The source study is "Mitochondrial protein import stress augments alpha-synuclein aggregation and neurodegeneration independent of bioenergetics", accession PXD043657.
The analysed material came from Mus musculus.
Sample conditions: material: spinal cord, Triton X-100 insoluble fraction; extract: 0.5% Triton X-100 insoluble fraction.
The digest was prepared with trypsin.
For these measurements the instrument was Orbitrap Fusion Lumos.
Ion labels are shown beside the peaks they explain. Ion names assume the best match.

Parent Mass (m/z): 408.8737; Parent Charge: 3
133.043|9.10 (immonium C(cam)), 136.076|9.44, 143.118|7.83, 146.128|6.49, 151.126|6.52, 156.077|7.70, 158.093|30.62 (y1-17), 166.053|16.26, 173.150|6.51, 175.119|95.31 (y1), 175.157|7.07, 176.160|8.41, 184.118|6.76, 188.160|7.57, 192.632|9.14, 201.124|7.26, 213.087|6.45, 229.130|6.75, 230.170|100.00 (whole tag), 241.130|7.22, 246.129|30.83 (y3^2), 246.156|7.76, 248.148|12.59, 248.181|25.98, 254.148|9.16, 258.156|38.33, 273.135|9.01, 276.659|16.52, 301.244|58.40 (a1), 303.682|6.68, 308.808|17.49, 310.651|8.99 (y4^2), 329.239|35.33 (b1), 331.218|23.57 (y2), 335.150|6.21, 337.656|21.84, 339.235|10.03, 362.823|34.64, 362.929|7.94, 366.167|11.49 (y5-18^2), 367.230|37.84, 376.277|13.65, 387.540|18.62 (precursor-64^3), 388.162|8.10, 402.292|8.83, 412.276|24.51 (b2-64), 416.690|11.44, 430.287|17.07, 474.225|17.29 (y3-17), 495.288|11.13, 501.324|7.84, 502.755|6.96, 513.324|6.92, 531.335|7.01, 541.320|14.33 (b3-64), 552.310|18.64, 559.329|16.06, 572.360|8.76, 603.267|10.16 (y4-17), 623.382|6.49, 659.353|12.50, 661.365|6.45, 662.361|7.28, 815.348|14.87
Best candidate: [TMT6plex]-VM[Oxidation]EEC[Carbamidomethyl]RR
Conf.: 99%
Mods: a TMT 6/10/11-plex tag on the N-terminus, oxidation on M2 and carbamidomethylation on C5 | Monoisotopic mass: 1223.5954 Da | Error: +3.2 ppm | Intensity explained: 46% | Bond coverage: 5 of 6 | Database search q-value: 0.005 | Protein: Vesicle-associated membrane protein-associated protein B (Vapb, Q9QY76) | Position in protein: 169-175